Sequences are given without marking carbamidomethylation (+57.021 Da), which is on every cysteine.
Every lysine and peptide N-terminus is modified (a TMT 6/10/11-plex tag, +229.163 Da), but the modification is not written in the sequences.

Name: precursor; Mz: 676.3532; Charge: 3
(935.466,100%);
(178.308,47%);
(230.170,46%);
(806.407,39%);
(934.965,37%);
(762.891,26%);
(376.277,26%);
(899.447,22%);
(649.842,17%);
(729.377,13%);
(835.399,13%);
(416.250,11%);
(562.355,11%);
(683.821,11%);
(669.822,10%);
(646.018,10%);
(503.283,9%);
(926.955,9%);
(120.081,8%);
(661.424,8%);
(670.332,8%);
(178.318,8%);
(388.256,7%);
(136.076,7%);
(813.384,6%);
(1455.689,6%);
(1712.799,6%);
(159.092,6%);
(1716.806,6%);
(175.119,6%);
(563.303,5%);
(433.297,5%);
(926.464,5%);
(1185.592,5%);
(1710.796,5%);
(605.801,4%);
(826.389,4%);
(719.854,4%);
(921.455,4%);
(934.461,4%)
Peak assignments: 159.092 (imm W), 230.170 (whole tag), 376.277 (y1), 388.256 (a1), 416.250 (b1), 503.283 (b2), 562.355 (y2), 649.842 (y9^2), 661.424 (y3), 729.377 (b4), 762.891 (y11^2), 806.407 (y12^2), 1185.592 (y8)
Sequence: WSPELAAACEVWK and a sodium ion in place of a proton (+21.982 Da), position not fixed by the fragments
Posterior probability: 90%
From protein: Ribulose bisphosphate carboxylase large chain (rbcL, O03042) | Position in protein: 451-463 | Species: Arabidopsis thaliana | Neutral mass: 2026.038 Da

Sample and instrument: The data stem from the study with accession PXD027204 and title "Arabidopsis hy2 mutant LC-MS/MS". Taxon: Arabidopsis thaliana. Experimental condition: strain: Col-4; material: seedlings; genotype: wild type; medium: half-strength Murashige and Skoog, 1% sucrose, agar; fraction: 5. The protease used was trypsin. Acquisition: HCD on Orbitrap Fusion Lumos.